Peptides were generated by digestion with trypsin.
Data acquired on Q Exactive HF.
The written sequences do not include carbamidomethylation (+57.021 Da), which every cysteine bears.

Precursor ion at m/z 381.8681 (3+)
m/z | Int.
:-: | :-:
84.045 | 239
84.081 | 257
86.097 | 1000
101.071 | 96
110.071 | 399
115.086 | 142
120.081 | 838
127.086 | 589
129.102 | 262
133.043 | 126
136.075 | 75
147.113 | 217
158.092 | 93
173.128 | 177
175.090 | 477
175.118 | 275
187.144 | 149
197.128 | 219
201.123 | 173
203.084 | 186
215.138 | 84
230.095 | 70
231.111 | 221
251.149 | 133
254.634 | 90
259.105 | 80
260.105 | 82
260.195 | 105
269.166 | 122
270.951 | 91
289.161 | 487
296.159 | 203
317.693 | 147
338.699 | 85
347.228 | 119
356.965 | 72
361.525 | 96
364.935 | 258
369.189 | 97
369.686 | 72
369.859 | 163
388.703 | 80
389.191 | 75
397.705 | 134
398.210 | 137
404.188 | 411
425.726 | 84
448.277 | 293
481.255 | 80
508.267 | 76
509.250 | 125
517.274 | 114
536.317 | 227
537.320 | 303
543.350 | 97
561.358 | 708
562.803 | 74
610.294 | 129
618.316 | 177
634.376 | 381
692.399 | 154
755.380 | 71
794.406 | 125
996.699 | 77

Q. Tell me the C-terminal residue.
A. Arginine (R)

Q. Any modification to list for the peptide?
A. No, none.

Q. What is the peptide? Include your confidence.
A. QFLHTLDGGR
Estimated probability: 99%

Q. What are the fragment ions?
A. {"84.045": "Q-NH3 immonium", "86.097": "L/I immonium", "101.071": "a1", "110.071": "H immonium", "120.081": "F immonium", "158.092": "y1-NH3", "175.118": "y1", "254.634": "b4-H2O^2+", "259.105": "b2-NH3", "289.161": "y3", "369.189": "y7-H2O^2+", "404.188": "y4", "425.726": "y8-H2O^2+", "508.267": "y9^2+", "509.250": "b4-NH3", "517.274": "y5", "610.294": "b5-NH3", "618.316": "y6", "755.380": "y7"}

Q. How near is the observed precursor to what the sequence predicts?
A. The computed m/z is 381.8684; the error is therefore -0.7 ppm.

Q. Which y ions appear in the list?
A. y1, y3, y4, y5, y6, y7 and y9.

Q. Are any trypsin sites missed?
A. Zero missed sites.